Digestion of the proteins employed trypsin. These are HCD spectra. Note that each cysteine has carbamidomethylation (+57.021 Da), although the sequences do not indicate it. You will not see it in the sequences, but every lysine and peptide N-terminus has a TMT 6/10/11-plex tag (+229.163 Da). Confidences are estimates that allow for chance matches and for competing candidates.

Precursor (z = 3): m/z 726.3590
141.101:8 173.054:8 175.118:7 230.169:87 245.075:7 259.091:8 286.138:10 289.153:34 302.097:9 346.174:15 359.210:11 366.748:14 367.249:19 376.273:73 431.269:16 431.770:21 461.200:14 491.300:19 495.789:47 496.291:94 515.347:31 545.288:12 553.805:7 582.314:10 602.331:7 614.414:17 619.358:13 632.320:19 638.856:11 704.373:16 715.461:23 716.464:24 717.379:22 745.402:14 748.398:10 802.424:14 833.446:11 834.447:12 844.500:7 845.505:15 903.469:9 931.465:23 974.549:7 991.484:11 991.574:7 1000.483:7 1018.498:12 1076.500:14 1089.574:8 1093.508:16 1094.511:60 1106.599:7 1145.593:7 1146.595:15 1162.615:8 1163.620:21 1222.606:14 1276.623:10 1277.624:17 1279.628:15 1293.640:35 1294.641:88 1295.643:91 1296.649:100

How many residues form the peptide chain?
Its length is 16 residues.

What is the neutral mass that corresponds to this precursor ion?
A neutral mass of 2176.055 Da follows from (m/z − 1.00728) × 3.

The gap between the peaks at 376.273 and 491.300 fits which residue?
The match is aspartate (D): gap 115.027, residue mass 115.027.

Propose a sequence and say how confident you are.
1. EWSLGESPAGGEEQDK (almost certain, 99%)

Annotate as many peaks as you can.
230.169 [tag ion], 359.210 [b1], 376.273 [y1], 491.300 [y2], 545.288 [b2], 602.331 [y3-NH3], 619.358 [y3], 632.320 [b3], 745.402 [b4], 748.398 [y4], 802.424 [b5], 903.469 [a6], 931.465 [b6], 991.484 [y7], 1000.483 [b7-H2O], 1018.498 [b7]

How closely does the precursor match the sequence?
Computed m/z 726.3636, giving -6.3 ppm error.